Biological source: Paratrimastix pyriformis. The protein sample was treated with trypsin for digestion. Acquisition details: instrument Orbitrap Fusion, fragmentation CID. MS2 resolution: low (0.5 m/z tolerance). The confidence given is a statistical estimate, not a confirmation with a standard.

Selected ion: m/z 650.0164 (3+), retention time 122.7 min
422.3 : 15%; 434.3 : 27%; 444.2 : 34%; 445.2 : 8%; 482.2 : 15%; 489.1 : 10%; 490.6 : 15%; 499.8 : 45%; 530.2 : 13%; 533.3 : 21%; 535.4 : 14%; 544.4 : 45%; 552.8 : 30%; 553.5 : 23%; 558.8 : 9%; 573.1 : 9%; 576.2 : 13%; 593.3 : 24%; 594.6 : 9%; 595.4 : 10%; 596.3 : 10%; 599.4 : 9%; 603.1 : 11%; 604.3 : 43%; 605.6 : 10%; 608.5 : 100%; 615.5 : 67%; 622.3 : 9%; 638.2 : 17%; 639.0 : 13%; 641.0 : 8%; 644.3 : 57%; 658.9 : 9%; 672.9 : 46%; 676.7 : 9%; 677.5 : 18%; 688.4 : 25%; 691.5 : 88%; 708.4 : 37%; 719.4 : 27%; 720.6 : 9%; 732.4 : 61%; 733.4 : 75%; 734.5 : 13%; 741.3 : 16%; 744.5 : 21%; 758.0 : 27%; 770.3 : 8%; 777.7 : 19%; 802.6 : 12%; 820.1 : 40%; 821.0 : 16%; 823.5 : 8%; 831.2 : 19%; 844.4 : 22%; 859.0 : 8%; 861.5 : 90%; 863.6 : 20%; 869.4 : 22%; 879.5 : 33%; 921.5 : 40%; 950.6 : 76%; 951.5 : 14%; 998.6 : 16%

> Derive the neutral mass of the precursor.
Using (m/z − 1.00728) × 3, the mass is 1947.027 Da.

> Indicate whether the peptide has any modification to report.
Yes, as follows: a TMT 6/10/11-plex tag on the N-terminus.

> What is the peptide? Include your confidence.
{"[TMT6plex]-IFLEFAHQEAVMAGR": "firm, 99%"}

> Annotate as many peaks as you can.
  608.5 b8++
  861.5 y8
  950.6 b6
  733.4 y7
  732.4 b4
  644.3 p-H2O+++
  672.9 b9++
  544.4 b7++
  499.8 y9++
  604.3 y6
  708.4 b10++
  879.5 b5
  434.3 y4
  758.0 b11++
  533.3 y5
  998.6 y9
  951.5 b6 M+1
  535.4 y10++ or b7-H2O++
  734.5 y7 M+1
  823.5 b12++
  859.0 b13++

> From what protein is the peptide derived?
Plant auxin-responsive GH3 (PAPYR_1799, A0ABQ8UTE5), residues 500 to 514.

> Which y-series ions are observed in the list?
y4, y5, y6, y7, y8 and y9.

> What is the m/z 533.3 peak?
That's y5 at m/z 533.3, in other words the last 5 residues (VMAGR), charge 1+.

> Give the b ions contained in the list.
b4, b5, b6, b7, b8, b9, b10, b11, b12 and b13.